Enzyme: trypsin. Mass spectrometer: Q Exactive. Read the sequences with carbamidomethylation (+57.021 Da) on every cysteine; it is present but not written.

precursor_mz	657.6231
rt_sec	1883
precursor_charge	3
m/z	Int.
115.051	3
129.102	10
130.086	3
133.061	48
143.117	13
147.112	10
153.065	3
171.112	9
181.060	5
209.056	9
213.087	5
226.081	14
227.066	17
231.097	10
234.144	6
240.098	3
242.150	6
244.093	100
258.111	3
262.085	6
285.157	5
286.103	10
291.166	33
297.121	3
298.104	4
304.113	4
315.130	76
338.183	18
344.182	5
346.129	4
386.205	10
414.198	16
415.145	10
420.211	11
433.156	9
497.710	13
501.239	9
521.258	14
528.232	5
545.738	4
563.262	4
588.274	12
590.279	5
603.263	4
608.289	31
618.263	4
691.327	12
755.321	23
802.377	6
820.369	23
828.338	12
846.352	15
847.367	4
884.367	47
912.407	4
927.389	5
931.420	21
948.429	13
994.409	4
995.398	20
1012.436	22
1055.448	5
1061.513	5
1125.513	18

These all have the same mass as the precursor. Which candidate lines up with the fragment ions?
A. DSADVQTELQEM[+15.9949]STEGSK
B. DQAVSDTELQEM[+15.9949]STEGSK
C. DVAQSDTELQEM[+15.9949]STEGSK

The peptide is DQAVSDTELQEM[+15.9949]STEGSK (B). Matches (b and y ions) = 12 for A, 16 for B and 14 for C.

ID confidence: firm
Fragment assignments: 129.102: y1-H2O+, 130.086: y1-NH3+, 143.117: int. AV-CO, 147.112: y1+, 171.112: int. AV, 213.087: int. TE-H2O, 226.081: b2-H2O+, 227.066: b2-NH3+, 231.097: int. TE, 234.144: y2+, 242.150: int. LQ, 244.093: b2+, 286.103: int. SDT-H2O, 291.166: y3+, 297.121: b3-H2O+, 298.104: b3-NH3+, 304.113: int. SDT, 315.130: b3+, 344.182: int. TEL, 386.205: a4+, 414.198: b4+, 420.211: y4+, 433.156: int. SDTE, 497.710: y9-H2O++, 501.239: b5+, 521.258: y5+, 563.262: y10++, 590.279: y6-H2O+, 608.289: y6+, 691.327: y7-CH4SO+, 755.321: y7+, 820.369: y15-NH3++, 828.338: b8-H2O+, 846.352: b8+, 884.367: y8+, 948.429: y9-CH4SO+, 994.409: y9-H2O+, 995.398: y9-NH3+, 1012.436: y9+, 1061.513: y10-CH4SO+, 1125.513: y10+